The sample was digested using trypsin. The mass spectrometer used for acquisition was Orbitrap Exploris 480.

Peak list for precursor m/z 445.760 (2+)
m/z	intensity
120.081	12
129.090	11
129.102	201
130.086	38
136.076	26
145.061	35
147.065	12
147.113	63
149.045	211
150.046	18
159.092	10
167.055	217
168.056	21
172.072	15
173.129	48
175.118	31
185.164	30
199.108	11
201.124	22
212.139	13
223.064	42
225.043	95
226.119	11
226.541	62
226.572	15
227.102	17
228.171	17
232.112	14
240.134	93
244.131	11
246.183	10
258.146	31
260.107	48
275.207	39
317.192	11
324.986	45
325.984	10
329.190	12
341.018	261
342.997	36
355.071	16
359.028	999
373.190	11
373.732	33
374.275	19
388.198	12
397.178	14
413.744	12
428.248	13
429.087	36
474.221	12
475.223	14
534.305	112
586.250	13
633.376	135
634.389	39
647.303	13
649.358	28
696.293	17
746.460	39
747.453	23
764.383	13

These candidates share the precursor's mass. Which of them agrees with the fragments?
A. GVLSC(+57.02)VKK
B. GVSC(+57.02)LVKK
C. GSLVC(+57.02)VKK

Answer: C

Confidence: 99%
Peak assignments: y1-H2O (129.102), y1-NH3 (130.086), b2 (145.061), y1 (147.113), b3-H2O (240.134), b3 (258.146), y2 (275.207), y5 2+ (317.192), y6 2+ (373.732), y3 (374.275), y4 (534.305), y5 (633.376), y6 (746.460)